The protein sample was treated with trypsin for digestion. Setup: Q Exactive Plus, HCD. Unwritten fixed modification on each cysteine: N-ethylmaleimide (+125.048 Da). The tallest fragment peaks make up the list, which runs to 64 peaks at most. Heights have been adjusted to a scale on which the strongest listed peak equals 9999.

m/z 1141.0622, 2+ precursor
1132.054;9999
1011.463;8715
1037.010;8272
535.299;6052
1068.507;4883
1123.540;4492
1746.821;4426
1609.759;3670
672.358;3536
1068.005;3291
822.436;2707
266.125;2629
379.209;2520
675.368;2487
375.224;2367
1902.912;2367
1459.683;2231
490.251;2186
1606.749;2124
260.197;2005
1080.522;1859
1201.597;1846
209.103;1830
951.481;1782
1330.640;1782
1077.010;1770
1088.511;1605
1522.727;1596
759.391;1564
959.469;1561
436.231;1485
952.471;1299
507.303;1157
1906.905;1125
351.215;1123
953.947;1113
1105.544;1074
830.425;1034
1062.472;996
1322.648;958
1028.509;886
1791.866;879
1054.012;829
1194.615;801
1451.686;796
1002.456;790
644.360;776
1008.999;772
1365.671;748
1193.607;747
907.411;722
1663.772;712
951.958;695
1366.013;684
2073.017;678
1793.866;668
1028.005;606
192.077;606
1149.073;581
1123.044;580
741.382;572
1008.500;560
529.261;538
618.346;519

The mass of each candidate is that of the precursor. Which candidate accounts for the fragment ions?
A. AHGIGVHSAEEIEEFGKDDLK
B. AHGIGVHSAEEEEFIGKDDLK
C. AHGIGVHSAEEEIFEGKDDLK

The answer is A, AHGIGVHSAEEIEEFGKDDLK.

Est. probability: 0.99
Assignments:
* 1132.05 = parent-18^2+
* 1011.46 = b19^2+
* 1037.01 = y19^2+
* 535.30 = b6
* 1068.51 = b20^2+ isotope
* 1746.82 = y15
* 1609.76 = y14
* 672.36 = b7
* 1068.01 = b20^2+
* 822.44 = y7
* 266.13 = b3
* 379.21 = b4
* 675.37 = y6
* 375.22 = y3
* 1902.91 = y17
* 1459.68 = b14
* 490.25 = y4
* 1606.75 = b15
* 260.20 = y2
* 1080.52 = y9
* 1201.60 = b12
* 209.10 = b2
* 951.48 = y8
* 1330.64 = b13
* 1088.51 = b11
* 1522.73 = y13
* 759.39 = b8
* 959.47 = b10
* 436.23 = b5
* 507.30 = a6
* 1906.91 = b18
* 351.22 = a4
* 953.95 = b18^2+
* 1105.54 = y20^2+
* 830.43 = b9
* 1322.65 = y11
* 1028.51 = y19-18^2+ isotope
* 1791.87 = b17
* 1194.62 = y10 isotope
* 1451.69 = y12
* 1002.46 = b19-18^2+
* 644.36 = a7
* 1009.00 = y18^2+ isotope
* 1193.61 = y10
* 1663.77 = b16
* 951.96 = y17^2+
* 2073.02 = y19
* 1028.01 = y19-18^2+
* 741.38 = b8-18
* 1008.50 = y18^2+
* 618.35 = y5